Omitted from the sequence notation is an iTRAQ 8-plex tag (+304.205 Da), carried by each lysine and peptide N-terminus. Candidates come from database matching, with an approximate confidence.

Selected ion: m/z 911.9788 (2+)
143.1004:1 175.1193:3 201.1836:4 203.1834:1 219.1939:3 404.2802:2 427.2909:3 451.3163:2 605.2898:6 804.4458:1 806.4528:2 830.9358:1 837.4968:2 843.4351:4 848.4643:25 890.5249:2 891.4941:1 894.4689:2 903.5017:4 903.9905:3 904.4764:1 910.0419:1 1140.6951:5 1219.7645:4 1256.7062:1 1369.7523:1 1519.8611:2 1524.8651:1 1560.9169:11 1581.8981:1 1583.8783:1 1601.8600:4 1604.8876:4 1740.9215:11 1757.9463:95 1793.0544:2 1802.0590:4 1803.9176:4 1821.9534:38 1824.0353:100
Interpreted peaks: 175.1193 (y1) | 843.4351 (y8) | 1821.9534 (prec)
Hits: {"M[Oxidation]ELERPGGNEITR picked at isotope +1": "45%"}

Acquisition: The sample under study is from Homo sapiens. Sample conditions: material: wound scraping; clinical group: neuropathic diabetic foot ulcer. Digestion was done with trypsin. The mass spectrometer was Q Exactive. Processing: isotope clusters collapsed and converted to charge 1; other peaks left as measured.